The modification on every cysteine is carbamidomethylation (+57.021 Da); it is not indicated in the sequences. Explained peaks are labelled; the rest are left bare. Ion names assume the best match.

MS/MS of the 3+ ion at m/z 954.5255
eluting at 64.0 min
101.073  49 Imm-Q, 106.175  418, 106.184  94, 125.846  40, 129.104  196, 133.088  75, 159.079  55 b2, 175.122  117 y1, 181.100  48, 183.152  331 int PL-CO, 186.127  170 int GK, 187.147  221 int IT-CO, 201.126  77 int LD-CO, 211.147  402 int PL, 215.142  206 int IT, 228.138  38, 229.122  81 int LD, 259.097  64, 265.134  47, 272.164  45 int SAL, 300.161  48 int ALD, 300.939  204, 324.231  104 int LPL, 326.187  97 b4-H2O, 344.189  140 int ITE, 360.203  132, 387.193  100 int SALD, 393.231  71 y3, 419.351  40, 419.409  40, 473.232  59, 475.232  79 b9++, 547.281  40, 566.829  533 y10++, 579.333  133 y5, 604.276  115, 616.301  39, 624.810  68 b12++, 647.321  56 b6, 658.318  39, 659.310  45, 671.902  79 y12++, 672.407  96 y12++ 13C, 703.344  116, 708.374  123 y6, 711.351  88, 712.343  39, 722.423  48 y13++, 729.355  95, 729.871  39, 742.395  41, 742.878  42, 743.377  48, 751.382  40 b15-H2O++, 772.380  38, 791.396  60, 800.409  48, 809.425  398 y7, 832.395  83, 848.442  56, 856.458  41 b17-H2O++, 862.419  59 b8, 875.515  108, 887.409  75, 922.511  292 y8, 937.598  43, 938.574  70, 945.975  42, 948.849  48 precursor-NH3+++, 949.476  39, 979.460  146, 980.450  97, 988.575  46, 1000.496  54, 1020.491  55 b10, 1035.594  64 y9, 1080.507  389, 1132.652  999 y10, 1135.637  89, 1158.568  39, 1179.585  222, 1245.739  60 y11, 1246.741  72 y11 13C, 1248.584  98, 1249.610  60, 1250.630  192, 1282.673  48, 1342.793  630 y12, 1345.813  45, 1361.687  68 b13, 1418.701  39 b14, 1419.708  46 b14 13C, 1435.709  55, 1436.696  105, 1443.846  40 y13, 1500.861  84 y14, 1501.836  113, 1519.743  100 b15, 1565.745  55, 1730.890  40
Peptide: GTGKW[Oxidation]TSQSALDLGTPLPLITESVFAR
Certainty: leaning, 70%
Measured neutral mass: 2860.555 Da

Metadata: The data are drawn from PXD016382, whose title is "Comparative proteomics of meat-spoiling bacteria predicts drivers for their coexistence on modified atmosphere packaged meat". Recorded for this sample: material: bacterial cells; medium: meat simulation medium; time: exponential growth phase. Proteolysis was carried out with trypsin. MS/MS on Q Exactive HF-X, fragmentation by HCD.